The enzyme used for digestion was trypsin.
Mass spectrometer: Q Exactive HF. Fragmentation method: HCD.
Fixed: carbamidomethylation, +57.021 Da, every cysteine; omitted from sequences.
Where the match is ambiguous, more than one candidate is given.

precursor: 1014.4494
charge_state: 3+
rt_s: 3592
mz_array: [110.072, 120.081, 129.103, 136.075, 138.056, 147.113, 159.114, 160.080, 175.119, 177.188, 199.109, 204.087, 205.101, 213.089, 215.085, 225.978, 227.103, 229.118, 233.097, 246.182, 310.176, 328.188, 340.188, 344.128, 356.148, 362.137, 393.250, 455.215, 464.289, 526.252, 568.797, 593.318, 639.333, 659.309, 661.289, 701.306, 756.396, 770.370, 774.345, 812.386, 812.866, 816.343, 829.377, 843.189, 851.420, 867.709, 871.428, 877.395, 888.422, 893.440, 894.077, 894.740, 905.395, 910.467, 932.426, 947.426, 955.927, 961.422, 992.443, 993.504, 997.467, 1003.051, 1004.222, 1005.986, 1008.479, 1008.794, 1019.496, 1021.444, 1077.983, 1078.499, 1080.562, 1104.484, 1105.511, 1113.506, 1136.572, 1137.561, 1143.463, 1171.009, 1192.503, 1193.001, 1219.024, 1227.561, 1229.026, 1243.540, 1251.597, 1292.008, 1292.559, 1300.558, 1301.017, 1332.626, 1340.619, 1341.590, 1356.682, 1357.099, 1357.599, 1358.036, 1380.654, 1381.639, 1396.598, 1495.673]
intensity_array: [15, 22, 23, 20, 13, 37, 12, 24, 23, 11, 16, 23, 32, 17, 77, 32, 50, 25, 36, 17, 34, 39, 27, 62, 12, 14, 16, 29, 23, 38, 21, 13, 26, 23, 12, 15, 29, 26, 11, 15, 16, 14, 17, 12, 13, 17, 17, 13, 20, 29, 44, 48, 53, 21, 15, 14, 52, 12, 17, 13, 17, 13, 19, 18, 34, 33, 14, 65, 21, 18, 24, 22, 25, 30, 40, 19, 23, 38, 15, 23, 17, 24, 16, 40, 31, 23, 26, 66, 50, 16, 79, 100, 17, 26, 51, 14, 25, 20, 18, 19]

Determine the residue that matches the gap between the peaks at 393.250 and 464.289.
The spacing of 71.039 matches alanine (A), whose residue mass is 71.037.

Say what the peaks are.
  147.11 y1 +K
  246.18 y2 +V
  393.25 y3 +F
  464.29 y4 +A
  593.32 y5 +E
  756.40 y6 +Y
  893.44 y7 +H
  1136.57 y10 +GSV
  568.80 y10 2+
  1251.60 y11 +N[Deamidated]
  1380.65 y12 +E
  1495.67 y13 +D
  812.87 y14 2+ +E
  905.40 y16 2+ +GQ
  955.93 y17 2+ +T
  1021.44 y18 2+ +M
  1077.98 y19 2+ +L
  1113.51 y20 2+ +A
  1171.01 y21 2+ +D
  1227.56 y22 2+ +I
  1340.62 y24 2+ +PE
  894.08 y24 3+
  233.10 b2 +MT
  362.14 b3 +E
  701.31 b6 +PEI
  816.34 b7 +D
  1143.46 b21 2+
  129.10 y1-H2O
  947.43 y17-NH3 2+
  1104.48 y20-H2O 2+
  1219.02 y22-NH3 2+
  1396.60 y25-NH3 2+
  215.09 b2-H2O
  344.13 b3-H2O
  205.10 a2
  1008.79 precursor-NH3 3+
  199.11 int EP-CO
  227.10 int EP
  229.12 int ID
  340.19 int PEI
  356.15 int EPE
  455.22 int PEID
  526.25 int PEIDA
  639.33 int PEIDAL
  110.07 imm. H
  120.08 imm. F
  136.08 imm. Y

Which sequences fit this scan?
MTEPEIDALMTGQEDEN[Deamidated]GSVHYEAFVK
ID confidence: very likely, 95%